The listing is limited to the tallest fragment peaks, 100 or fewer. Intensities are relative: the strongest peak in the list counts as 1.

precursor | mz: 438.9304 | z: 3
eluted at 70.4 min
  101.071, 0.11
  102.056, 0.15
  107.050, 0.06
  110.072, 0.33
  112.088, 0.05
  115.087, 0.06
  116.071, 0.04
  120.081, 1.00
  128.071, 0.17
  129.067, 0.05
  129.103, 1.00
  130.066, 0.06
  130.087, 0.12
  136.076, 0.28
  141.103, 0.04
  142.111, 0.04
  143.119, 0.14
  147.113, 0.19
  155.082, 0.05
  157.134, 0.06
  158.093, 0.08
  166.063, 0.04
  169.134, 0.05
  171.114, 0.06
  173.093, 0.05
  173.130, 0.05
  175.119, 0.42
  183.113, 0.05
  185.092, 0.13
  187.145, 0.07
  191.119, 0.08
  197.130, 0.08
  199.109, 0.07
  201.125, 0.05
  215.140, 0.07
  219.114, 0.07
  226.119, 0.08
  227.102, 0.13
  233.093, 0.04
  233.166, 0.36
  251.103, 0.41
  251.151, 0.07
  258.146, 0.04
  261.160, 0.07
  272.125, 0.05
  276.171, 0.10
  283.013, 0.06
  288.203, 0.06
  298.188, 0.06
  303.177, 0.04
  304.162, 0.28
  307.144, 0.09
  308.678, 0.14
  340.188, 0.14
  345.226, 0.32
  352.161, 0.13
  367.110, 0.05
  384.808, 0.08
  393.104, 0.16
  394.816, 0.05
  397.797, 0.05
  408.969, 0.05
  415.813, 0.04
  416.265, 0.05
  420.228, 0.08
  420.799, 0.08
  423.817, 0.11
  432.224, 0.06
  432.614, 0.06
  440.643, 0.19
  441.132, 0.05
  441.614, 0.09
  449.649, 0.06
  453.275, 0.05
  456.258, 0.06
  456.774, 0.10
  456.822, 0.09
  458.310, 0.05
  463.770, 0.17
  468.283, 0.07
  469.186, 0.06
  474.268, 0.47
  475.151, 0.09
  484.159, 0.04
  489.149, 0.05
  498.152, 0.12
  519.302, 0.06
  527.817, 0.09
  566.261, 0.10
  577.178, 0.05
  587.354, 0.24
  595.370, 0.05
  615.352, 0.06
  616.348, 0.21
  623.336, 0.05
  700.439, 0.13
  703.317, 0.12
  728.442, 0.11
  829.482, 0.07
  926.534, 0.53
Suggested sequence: IFKPELLEGIR
Confidence in the match: 99%
Modifications: none
Calculated mass: 1313.7707 Da
Explained intensity: 38%
Bond coverage: 9 of 10
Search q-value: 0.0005
Source protein: Xaa-Arg dipeptidase (PM20D2, Q8IYS1)
Location: 409-419
Taxon: Homo sapiens
Precursor neutral mass: 1313.769 Da
Order taken from the database: I1-F2
Fragment matches:
102.056	imm(E)
112.088	imm(R-NH3)
120.081	imm(F)
158.093	y1-NH3
175.119	y1
233.166	a2
261.160	b2
288.203	y2
340.188	int. PEL
345.226	y3
453.275	int. PELL
456.258	y4-H2O
463.770	y8 2+
468.283	int. KPEL
474.268	y4
519.302	y9-NH3 2+
527.817	y9 2+
587.354	y5
615.352	b5
700.439	y6
728.442	b6
829.482	y7
926.534	y8

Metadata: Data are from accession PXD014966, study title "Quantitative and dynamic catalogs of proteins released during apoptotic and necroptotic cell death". Material from Homo sapiens was analysed. Experimental condition: time: 1 h; method: label-free. Digestion was done with trypsin. Fragmentation method: HCD.